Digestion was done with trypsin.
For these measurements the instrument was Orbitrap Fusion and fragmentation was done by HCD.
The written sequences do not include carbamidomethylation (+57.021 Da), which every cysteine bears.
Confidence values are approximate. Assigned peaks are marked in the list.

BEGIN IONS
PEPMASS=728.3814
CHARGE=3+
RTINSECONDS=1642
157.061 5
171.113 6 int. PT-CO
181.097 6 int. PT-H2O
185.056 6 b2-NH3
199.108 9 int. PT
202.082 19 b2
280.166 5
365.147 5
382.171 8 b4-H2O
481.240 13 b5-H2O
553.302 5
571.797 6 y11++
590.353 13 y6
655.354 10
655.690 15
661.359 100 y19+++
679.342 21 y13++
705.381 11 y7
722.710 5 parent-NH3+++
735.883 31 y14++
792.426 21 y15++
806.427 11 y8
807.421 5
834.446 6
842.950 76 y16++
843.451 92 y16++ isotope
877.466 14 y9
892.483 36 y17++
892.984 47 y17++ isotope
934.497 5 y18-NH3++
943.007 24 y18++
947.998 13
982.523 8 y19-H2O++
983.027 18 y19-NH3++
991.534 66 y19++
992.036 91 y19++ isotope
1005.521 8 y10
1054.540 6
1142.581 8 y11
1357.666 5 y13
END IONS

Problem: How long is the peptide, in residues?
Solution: Length: 21 residues.

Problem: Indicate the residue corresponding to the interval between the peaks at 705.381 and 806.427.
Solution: With a residue mass of 101.048, threonine (T) matches the gap of 101.046.

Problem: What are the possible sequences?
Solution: SNPTVTILSQHQATN(deam)GTLTAK
Estimated confidence: very high